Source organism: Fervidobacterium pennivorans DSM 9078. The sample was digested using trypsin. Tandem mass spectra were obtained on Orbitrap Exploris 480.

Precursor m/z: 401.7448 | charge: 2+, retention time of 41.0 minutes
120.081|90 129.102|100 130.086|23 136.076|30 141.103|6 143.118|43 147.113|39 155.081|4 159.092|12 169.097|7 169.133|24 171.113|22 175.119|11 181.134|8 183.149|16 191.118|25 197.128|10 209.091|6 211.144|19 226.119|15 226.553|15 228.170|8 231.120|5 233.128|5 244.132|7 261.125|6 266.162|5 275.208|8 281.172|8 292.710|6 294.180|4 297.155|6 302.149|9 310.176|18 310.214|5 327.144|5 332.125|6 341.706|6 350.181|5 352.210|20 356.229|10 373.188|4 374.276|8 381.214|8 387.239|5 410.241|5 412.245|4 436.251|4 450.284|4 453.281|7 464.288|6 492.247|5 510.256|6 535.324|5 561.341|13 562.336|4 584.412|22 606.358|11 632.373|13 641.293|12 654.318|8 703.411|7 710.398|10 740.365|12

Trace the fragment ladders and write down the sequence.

The precursor at m/z 401.7448 with charge 2+ has a neutral mass of 801.475 Da.

The y series goes from the C-terminus, and its starting value is water plus a proton (19.018):
y1 147.113: +128.095 = K
y2 294.180: +147.067 = F
y(n) 535.324: +241.144 = possibly L/I + Q
y(n) 606.358: +71.034 = A
y(n) 703.411: +97.053 = P
Spacing between the final y ion and MH+: 99.07 = V

That gives VPA[gap 241.144]FK; these steps do not settle the rest.

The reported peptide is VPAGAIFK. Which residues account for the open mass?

The gap of 241.144 is GAI, calculated 241.143.
Total: 801.475 Da calculated, 801.475 Da from the precursor.

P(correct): 0.98
Annotation: imm. F (120.081); y1-H2O (129.102); y1-NH3 (130.086); y1 (147.113); a2 (169.133); b2 (197.128); int. PAG (226.119); y2 (294.180); int. PAGA (297.155); y7 2+ (352.210); int. PAGAI (410.241); y5 (535.324); y6 (606.358); y7 (703.411)
Looks chimeric with: AFDKVMEAYK, charge 3, m/z 401.20; its peaks: y2 (310.176); y3 (381.214); y4 (510.256); y5 (641.293); y6 (740.365)